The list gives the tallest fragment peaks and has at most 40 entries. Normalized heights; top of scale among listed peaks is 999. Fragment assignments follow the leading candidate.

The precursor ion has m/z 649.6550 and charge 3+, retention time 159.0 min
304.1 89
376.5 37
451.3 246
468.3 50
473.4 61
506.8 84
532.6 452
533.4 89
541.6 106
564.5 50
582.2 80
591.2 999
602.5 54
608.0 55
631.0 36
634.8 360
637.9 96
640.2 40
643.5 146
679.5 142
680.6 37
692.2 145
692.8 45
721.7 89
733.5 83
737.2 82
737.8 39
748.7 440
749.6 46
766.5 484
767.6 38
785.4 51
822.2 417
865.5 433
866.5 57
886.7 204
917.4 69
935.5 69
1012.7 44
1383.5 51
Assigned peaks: 304.1 [y2+ +ER]; 451.3 [y3+ +F]; 564.5 [y4+ +I]; 679.5 [y5+ +D]; 766.5 [y6+ +S]; 865.5 [y7+ +V]; 1012.7 [y8+ +F]; 506.8 [y8++]; 608.0 [y10++ +N(+0.98)S]; 602.5 [b4+]; 733.5 [b5+ +M]; 935.5 [b7+ +N(+0.98)S]; 468.3 [b7++]; 591.2 [b9++ +FV]; 634.8 [b10++ +S]; 692.2 [b11++ +D]; 748.7 [b12++ +I]; 822.2 [b13++ +F]; 541.6 [y9-H2O++ or b8++]; 680.6 [y5+ iso1]; 767.6 [y6+ iso1]; 866.5 [y7+ iso1]
Shortlist:
- (+229.16)-AMGIMN(+0.98)SFVSDIFER (strong)
Molecular formula: C83[13C]4H136N19[15N]O26S2 | Error: -2.5 ppm | Bond coverage: 9 of 14 | Order not fixed by the main ion series: A1-I4, N6-S7, E14-R15

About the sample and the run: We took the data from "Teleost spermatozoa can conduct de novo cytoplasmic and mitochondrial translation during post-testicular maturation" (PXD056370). The analysed material came from Sparus aurata. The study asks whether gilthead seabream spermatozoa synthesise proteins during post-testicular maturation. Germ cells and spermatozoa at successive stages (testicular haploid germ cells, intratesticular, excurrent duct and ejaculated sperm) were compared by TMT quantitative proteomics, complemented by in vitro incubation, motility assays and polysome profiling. Protease: trypsin. Spectra were acquired by CID fragmentation. Low-resolution MS/MS; allow 0.5 m/z on fragment masses.